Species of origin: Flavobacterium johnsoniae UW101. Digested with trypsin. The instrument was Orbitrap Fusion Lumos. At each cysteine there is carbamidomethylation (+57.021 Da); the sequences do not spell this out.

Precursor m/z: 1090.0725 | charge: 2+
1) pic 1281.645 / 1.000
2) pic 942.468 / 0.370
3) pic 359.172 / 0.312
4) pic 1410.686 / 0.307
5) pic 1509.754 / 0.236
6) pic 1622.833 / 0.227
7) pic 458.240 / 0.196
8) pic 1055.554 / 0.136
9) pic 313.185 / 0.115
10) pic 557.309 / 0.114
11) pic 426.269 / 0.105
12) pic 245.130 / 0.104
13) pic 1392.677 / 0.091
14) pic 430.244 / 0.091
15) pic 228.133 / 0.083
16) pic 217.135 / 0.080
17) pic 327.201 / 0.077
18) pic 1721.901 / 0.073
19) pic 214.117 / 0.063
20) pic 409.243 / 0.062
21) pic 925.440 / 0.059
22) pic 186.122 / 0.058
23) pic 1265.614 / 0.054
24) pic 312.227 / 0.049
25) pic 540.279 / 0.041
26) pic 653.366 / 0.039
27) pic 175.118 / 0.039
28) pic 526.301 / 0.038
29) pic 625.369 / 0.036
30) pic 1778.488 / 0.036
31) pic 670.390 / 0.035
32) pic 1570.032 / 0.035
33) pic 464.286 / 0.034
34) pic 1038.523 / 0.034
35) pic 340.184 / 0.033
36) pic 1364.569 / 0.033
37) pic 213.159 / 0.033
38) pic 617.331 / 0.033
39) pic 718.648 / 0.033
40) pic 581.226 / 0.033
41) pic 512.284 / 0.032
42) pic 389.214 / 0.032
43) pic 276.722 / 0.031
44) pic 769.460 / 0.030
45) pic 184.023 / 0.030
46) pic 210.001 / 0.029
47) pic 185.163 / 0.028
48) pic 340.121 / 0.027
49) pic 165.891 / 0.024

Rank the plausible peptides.
MLNVVLVEPEIPNNTGNIGR
Probability: 0.99

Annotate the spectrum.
{"175.118": "y1", "185.163": "internal VL-CO", "186.122": "internal NV-CO", "213.159": "internal VL", "214.117": "internal NV", "217.135": "a2", "228.133": "internal LN", "245.130": "b2", "312.227": "internal VVL", "313.185": "internal NVV", "327.201": "internal LNV", "340.184": "internal PEI", "359.172": "b3", "426.269": "internal LNVV", "430.244": "a4", "458.240": "b4", "540.279": "b5-NH3", "557.309": "b5", "617.331": "y6", "653.366": "b6-NH3", "670.390": "b6", "769.460": "b7", "925.440": "y9-NH3", "942.468": "y9", "1038.523": "y10-NH3", "1055.554": "y10", "1281.645": "y12", "1392.677": "y13-H2O", "1410.686": "y13", "1509.754": "y14", "1622.833": "y15", "1721.901": "y16"}